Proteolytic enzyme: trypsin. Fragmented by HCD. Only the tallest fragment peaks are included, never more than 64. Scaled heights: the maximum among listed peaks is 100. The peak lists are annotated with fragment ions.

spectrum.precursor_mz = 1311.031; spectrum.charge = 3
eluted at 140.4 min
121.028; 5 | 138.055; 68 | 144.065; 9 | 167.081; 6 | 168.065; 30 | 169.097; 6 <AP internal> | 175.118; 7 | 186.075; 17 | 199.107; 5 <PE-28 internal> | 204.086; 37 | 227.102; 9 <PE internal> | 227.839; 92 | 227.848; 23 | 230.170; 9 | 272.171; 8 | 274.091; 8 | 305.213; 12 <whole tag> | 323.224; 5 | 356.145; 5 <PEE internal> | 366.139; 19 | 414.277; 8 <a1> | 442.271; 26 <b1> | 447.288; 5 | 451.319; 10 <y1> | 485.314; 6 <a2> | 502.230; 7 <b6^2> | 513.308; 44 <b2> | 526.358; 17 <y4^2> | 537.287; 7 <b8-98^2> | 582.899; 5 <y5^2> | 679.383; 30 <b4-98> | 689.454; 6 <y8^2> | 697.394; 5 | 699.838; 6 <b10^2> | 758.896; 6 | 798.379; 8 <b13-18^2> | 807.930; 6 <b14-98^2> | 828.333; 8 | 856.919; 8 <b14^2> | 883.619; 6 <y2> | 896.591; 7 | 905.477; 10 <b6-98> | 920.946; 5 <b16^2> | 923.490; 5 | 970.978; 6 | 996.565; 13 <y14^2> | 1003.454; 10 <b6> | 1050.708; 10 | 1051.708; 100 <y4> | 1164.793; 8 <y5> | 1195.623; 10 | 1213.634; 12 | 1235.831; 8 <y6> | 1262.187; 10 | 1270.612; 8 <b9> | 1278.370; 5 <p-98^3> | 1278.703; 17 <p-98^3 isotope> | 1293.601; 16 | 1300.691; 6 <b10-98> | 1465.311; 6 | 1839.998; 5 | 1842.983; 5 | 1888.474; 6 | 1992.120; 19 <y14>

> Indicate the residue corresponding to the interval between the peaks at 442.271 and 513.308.
Taking the difference yields 71.037, in agreement with alanine (A), residue mass 71.037.

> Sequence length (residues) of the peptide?
31 residues in total.

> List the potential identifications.
[+304.2071]-HAPS[+79.9663]PEPAVQGTGVAGVPEESGDAAAIPAK[+304.2071]K[+304.2071]
Estimated confidence: 0.99

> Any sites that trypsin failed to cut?
The peptide has 1, after K30.

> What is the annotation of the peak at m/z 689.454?
m/z 689.454 is assigned as y8^2, that is, the last 8 residues (AAAIPAKK), charge 2+.

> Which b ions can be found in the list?
b1, b2, b6, b9, b10, b14 and b16.